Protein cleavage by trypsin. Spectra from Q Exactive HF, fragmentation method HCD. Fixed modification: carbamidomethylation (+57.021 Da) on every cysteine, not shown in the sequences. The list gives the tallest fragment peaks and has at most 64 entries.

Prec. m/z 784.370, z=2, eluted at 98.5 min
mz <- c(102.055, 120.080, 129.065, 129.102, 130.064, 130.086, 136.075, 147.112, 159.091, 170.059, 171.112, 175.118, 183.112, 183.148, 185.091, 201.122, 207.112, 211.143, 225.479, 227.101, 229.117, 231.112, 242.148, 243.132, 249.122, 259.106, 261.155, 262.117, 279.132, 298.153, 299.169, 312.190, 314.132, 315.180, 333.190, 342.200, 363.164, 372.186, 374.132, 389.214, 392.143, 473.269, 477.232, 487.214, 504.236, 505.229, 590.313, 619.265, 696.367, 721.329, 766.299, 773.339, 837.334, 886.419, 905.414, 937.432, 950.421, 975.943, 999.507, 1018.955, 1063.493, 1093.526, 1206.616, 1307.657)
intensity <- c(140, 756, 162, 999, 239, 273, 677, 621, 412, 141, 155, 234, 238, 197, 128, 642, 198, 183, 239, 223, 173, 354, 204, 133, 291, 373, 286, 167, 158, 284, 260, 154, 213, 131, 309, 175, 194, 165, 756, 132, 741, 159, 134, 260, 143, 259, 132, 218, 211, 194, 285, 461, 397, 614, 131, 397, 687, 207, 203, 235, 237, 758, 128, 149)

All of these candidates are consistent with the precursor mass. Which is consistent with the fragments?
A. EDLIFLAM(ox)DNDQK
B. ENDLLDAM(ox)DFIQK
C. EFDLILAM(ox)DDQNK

Answer: C

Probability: 99%
Annotation: 147.112 = y1; 261.155 = y2; 389.214 = y3; 504.236 = y4; 619.265 = y5; 766.299 = y6; 837.334 = y7; 950.421 = y8; 1063.493 = y9; 392.143 = b3; 505.229 = b4; 129.102 = y1-H2O; 130.086 = y1-NH3; 372.186 = y3-NH3; 773.339 = y7-CH4SO; 886.419 = y8-CH4SO; 999.507 = y9-CH4SO; 259.106 = b2-H2O; 374.132 = b3-H2O; 487.214 = b4-H2O; 102.055 = a1; 249.122 = a2; 477.232 = a4; 342.200 = int. DLI; 120.080 = imm. F